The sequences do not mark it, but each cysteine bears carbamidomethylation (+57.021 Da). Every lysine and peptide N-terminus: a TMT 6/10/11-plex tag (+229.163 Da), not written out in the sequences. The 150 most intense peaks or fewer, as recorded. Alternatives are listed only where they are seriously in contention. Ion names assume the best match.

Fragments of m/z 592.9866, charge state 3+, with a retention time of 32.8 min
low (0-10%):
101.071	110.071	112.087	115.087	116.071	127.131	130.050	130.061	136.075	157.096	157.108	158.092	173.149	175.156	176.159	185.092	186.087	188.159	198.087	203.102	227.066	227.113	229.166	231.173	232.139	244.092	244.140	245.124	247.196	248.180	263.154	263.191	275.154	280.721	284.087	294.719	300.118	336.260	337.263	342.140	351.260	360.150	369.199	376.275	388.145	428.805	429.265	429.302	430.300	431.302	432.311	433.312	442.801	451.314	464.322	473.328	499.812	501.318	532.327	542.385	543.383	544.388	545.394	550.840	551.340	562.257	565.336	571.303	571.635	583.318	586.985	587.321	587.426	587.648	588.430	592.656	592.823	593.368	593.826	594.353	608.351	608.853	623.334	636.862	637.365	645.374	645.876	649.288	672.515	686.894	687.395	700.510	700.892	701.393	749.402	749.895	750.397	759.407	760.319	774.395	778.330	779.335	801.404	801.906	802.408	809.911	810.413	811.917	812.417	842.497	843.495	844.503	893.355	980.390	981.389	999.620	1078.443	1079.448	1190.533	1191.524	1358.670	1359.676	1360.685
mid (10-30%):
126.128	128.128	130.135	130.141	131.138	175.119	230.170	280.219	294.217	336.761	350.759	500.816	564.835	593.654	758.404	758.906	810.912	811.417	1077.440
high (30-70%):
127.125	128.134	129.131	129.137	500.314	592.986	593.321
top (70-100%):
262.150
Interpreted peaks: 175.119 -> y1 +R | 262.150 -> y2 +S | 562.257 -> y5 +GQD | 649.288 -> y6 +S | 778.330 -> y7 +E | 893.355 -> y8 +D | 980.390 -> y9 +S | 1077.440 -> y10 +P | 1190.533 -> y11 +L | 587.426 -> b1 +K | 294.217 -> b1 2+ | 700.510 -> b2 +L | 350.759 -> b2 2+ | 442.801 -> b4 2+ +PS | 999.620 -> b5 +D | 500.314 -> b5 2+ | 564.835 -> b6 2+ +E | 608.351 -> b7 2+ +S | 636.862 -> b8 2+ +G | 700.892 -> b9 2+ +Q | 758.404 -> b10 2+ +D | 157.108 -> y1-H2O | 158.092 -> y1-NH3 | 244.140 -> y2-H2O | 245.124 -> y2-NH3 | 360.150 -> y3-NH3 | 760.319 -> y7-H2O | 749.402 -> b10-H2O 2+ | 749.895 -> b10-NH3 2+ | 672.515 -> a2 | 586.985 -> precursor-H2O 3+ | 592.986 -> precursor 3+ | 157.096 -> internal-PS-CO | 185.092 -> internal-PS | 186.087 -> internal-GQ | 244.092 -> internal-QD | 300.118 -> internal-PSD | 388.145 -> internal-SGQD | 101.071 -> immonium Q | 112.087 -> immonium R-NH3 | 230.170 -> intact tag | 126.128 -> tag reporter | 127.125 -> tag reporter | 127.131 -> tag reporter | 128.128 -> tag reporter | 128.134 -> tag reporter | 129.131 -> tag reporter | 129.137 -> tag reporter | 130.135 -> tag reporter | 130.141 -> tag reporter | 131.138 -> tag reporter | 231.173 -> intact tag isotope | 263.154 -> y2 isotope | 294.719 -> b1 2+ isotope | 351.260 -> b2 2+ isotope | 500.816 -> b5 2+ isotope | 501.318 -> b5 2+ 2nd isotope | 565.336 -> b6 2+ isotope | 587.321 -> precursor-H2O 3+ isotope | 588.430 -> b1 isotope | 593.321 -> precursor 3+ isotope | 593.654 -> precursor 3+ 2nd isotope | 608.853 -> b7 2+ isotope | 637.365 -> b8 2+ isotope | 701.393 -> b9 2+ isotope | 750.397 -> b10-NH3 2+ isotope | 758.906 -> b10 2+ isotope | 759.407 -> b10 2+ 2nd isotope | 779.335 -> y7 isotope | 981.389 -> y9 isotope | 1078.443 -> y10 isotope | 1079.448 -> y10 2nd isotope
Peptide: KLPSDESGQDSR [0.99]
Modified residues: only the fixed ones; Chemical formula: C68[13C]8H127N19[15N]2O27; Error: -2.2 ppm; Share of listed intensity explained: 77%; Source protein: Protein THEMIS (Themis, Q8BGW0); Position in protein: 597-608; Order not shown by the fragments: none

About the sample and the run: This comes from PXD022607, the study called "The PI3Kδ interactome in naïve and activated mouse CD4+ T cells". The sample was sourced from Mus musculus. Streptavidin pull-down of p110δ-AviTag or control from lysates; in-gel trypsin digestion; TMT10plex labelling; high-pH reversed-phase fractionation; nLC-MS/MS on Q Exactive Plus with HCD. Sample details: material: CD4+ T cell blasts; extract: streptavidin affinity purification; mixed: p110δ-AviTag vs control pull-down, unstimulated vs TCR-stimulated. Cleaved with trypsin. Mass spectrometer: Q Exactive Plus. Fragmentation method: HCD.